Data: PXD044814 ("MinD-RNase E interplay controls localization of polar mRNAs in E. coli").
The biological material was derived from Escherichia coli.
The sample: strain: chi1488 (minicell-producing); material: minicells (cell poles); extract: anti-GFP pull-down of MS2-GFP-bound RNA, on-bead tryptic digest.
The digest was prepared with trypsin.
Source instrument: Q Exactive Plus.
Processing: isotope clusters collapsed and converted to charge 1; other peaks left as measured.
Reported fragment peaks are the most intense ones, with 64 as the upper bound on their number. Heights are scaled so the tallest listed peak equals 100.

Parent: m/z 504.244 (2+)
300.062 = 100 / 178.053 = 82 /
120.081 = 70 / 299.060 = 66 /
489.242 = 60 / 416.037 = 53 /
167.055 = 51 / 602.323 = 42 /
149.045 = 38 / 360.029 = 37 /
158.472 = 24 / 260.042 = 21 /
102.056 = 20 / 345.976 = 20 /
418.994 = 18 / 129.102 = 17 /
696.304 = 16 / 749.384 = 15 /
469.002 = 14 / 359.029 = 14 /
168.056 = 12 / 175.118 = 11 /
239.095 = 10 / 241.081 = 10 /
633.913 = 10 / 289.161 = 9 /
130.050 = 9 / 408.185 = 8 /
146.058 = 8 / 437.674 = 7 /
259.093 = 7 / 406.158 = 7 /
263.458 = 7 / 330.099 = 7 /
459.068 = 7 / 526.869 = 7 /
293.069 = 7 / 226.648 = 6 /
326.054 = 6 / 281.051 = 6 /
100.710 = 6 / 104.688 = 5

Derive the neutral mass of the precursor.
From (m/z − 1.00728) × 2 we get 1006.473 Da.

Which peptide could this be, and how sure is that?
{"(ac)-SEFIAENR": "very strong, 99%"}

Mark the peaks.
102.056 → a1
120.081 → F immonium
130.050 → b1
175.118 → y1
241.081 → b2-H2O
259.093 → b2
289.161 → y2
406.158 → b3
489.242 → y4
602.323 → y5
749.384 → y6

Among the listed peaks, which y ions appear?
y1, y2, y4, y5 and y6.